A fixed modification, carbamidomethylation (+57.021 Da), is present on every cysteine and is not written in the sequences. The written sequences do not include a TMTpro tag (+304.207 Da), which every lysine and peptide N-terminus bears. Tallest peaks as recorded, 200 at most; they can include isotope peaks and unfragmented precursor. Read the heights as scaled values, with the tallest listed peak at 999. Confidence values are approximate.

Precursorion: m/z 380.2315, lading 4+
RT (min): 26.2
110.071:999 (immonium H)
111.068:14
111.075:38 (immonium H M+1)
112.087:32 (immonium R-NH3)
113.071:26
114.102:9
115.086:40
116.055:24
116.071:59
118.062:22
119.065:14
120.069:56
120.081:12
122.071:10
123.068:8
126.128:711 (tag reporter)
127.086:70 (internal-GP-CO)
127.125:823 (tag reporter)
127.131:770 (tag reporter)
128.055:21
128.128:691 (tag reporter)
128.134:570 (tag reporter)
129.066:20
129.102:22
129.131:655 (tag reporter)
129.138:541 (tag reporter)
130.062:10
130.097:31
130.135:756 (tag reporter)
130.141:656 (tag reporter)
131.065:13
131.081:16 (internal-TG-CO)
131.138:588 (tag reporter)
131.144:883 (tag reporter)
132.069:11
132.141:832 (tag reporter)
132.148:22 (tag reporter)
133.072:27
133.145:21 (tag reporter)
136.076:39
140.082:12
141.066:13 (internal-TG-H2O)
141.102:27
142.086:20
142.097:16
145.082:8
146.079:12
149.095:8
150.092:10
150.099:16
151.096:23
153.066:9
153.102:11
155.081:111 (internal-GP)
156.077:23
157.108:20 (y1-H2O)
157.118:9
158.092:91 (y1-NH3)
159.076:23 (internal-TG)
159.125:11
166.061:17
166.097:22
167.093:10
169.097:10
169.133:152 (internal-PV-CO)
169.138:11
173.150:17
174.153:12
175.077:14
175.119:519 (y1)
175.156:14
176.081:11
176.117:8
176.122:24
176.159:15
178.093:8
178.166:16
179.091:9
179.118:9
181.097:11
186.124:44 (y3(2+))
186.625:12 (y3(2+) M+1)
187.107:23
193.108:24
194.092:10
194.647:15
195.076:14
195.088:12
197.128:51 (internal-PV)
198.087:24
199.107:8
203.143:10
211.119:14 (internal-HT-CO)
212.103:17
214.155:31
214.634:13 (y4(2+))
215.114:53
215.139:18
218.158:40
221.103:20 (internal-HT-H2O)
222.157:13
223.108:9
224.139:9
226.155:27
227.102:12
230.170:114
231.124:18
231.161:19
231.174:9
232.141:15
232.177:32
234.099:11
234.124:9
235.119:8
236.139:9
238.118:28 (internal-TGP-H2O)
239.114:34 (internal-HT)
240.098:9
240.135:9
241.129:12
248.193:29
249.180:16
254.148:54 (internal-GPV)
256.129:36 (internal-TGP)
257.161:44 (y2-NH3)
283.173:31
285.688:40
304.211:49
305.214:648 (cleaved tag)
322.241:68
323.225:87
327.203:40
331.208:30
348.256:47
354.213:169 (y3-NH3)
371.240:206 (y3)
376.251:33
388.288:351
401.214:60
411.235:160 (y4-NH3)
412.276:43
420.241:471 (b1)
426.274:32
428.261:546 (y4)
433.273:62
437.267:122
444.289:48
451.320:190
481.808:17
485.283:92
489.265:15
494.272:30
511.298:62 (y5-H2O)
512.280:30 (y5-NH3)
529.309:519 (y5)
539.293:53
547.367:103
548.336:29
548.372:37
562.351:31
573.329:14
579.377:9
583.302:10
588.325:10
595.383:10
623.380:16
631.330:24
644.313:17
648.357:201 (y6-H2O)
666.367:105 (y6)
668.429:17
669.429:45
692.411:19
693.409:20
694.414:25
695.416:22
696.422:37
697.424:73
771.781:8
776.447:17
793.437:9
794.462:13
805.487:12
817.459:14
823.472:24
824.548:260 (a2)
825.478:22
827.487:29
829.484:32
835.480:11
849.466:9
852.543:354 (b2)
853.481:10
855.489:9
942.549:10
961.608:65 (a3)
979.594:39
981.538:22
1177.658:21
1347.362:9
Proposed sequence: DKHTGPVR
Assignment confidence: 99%
Modified residues: only the fixed ones; Elemental formula: C54[13C]14H114N16[15N]4O18; Calculated monoisotopic mass: 1516.8971 Da; Matched intensity: 78%; Bonds covered: 6 of 7; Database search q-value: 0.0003; Protein match: Protein transport protein Sec31A (Sec31a, Q3UPL0); Residues: 119-126; Observed mass: 1516.897 Da

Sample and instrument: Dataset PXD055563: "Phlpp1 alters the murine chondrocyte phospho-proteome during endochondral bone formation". The sample was sourced from Mus musculus. Proteins were cut into peptides with trypsin. Recorded on Orbitrap Fusion Lumos.